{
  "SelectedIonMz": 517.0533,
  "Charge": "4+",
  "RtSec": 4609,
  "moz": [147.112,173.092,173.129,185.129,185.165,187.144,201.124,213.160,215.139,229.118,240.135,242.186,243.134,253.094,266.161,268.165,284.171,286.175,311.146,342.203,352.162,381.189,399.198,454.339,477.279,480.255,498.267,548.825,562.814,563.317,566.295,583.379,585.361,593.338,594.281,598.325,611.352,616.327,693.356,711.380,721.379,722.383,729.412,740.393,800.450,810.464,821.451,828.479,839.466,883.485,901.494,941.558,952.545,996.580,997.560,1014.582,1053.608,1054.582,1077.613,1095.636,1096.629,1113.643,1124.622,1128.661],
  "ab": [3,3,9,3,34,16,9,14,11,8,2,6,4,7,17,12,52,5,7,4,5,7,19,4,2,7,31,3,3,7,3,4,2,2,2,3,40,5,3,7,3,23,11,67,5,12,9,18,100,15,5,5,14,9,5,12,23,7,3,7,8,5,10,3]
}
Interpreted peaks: 839.466 -> y(7) | 740.393 -> y(6) | 284.171 -> y(2) | 611.352 -> y(5) | 185.165 -> a(2) | 498.267 -> y(4) | 1053.608 -> y(9) | 722.383 -> y(6)-18 | 399.198 -> y(3) | 828.479 -> b(8) | 266.161 -> y(2)-18 | 187.144 -> internal TI-28 | 213.160 -> b(2) | 952.545 -> y(8) | 268.165 -> internal LAT-18 | 810.464 -> b(8)-18 | 215.139 -> internal TI | 1124.622 -> y(10) | 201.124 -> internal SL | 173.129 -> internal SL-28 | 821.451 -> y(7)-18 | 1096.629 -> b(11)-17 | 229.118 -> internal VE | 253.094 -> internal DH | 1095.636 -> b(11)-18 | 381.189 -> y(3)-18 | 480.255 -> y(4)-18 | 242.186 -> internal LK | 286.175 -> internal LAT | 941.558 -> b(9) | 1113.643 -> b(11) | 352.162 -> internal VDH | 243.134 -> internal LE | 454.339 -> b(4) | 583.379 -> b(5) | 342.203 -> internal IVE | 173.092 -> internal AT | 185.129 -> internal LA | 147.112 -> y(1) | 562.814 -> y(10)^2 | 593.338 -> y(5)-18
Ranked matches:
- VLKLETGSLATIVEIVDHK - secure
PTMs: none; Chemical formula: C93H161N23O29; Mass error: +0.5 ppm; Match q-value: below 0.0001; Source protein: Large ribosomal subunit protein eL14 domain-containing protein (SMACR_01319, A0A8S8ZUU2); Residues: 19-37; Species: Sordaria macrospora; Residues whose order the peaks leave open: V1-L2, K3-L4, T6-S8

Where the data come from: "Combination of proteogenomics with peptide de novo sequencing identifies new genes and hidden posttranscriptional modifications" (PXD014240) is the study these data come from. Material from Sordaria macrospora was analysed. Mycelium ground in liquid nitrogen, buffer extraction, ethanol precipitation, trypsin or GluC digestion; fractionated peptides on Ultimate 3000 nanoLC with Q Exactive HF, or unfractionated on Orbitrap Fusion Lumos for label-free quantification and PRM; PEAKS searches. The sample: strain: R19027 (wild type); genotype: wild type; genome: PRJNA391581; material: mycelium; time: 7 days; medium: BMM liquid medium; method: trypsin digestion, pH 8. Digestion enzyme: trypsin.